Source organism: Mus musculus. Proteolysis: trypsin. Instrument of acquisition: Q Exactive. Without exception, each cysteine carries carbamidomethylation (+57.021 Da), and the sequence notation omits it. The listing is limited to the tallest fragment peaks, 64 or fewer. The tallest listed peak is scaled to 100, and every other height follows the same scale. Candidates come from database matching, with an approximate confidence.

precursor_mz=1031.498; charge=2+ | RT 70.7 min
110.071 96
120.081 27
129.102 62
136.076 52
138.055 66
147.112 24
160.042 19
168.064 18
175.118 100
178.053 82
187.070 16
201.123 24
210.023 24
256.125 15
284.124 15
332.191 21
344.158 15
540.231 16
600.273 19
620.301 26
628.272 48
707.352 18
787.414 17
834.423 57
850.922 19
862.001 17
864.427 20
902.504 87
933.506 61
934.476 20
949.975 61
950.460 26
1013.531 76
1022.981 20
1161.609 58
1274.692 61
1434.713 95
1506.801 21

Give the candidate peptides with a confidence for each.
YPTEHCIEVVTLQSTER
Conf.: 99%
Close rivals: n/a

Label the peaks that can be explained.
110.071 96 imm. H
120.081 27 ?
129.102 62 ?
136.076 52 imm. Y
138.055 66 ?
147.112 24 ?
160.042 19 ?
168.064 18 ?
175.118 100 y1
178.053 82 ?
187.070 16 ?
201.123 24 internal VT
210.023 24 ?
256.125 15 ?
284.124 15 ?
332.191 21 ?
344.158 15 b3-H2O
540.231 16 ?
600.273 19 a5
620.301 26 y5
628.272 48 b5
707.352 18 ?
787.414 17 ?
834.423 57 y7
850.922 19 y14^2
862.001 17 ?
864.427 20 ?
902.504 87 ?
933.506 61 y8
934.476 20 ?
949.975 61 y16^2
950.460 26 ?
1013.531 76 ?
1022.981 20 precursor-NH3^2
1161.609 58 y10
1274.692 61 y11
1434.713 95 y12
1506.801 21 ?

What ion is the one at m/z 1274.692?
At m/z 1274.692 the ion is y11, which denotes the last 11 residues (IEVVTLQSTER), charge 1+.

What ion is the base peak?
m/z 175.118: y1, the last residue (R), charge 1+.